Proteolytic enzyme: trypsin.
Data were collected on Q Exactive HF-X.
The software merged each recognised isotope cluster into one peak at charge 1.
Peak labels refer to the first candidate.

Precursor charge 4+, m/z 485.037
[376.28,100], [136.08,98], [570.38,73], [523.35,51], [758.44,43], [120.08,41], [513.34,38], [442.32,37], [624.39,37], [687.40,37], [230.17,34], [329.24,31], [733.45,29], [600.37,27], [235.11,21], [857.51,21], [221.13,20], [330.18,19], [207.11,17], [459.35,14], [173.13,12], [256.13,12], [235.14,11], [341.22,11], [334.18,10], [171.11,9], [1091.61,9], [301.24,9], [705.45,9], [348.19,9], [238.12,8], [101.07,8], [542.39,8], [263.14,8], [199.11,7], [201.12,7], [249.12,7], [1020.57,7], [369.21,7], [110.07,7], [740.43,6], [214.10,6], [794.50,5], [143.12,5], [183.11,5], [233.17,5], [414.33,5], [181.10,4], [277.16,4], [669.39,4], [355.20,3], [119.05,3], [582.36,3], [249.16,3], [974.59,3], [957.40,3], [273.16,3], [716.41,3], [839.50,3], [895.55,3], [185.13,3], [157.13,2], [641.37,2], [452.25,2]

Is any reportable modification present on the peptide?
Yes, modified as follows: a TMT 6/10/11-plex tag on the N-terminus and a TMT 6/10/11-plex tag on K13.

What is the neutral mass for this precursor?
It is 1936.119 Da, since (m/z − 1.00728) × 4 gives that value.

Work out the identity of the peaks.
y1 +K(tmt) 376.28; y2 +H 513.34; y3 +S 600.37; y4 +S 687.40; y5 +A 758.44; y6 +V 857.51; y7 +Y 1020.57; y8 +A 1091.61; b1 +(tmt)-V 329.24; b2 +I 442.32; b3 +Q 570.38; b4 +Y 733.45; y3-H2O 582.36; y4-H2O 669.39; y5-H2O 740.43; y6-H2O 839.50; b4-NH3 716.41; a1 301.24; a2 414.33; a3 542.39; a4 705.45; int. VA-CO 143.12; int. LA-CO 157.13; int. VA 171.11; int. LA 185.13; int. AY-CO 207.11; int. AY 235.11; int. YV-CO 235.14; int. YL-CO 249.16; int. YV 263.14; int. YL 277.16; int. AYV 334.18; int. YLA 348.19; immonium Q 101.07; immonium H 110.07; immonium Y 136.08; intact tag 230.17

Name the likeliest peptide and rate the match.
(tmt)-VIQYLAYVASSHK(tmt) - 0.99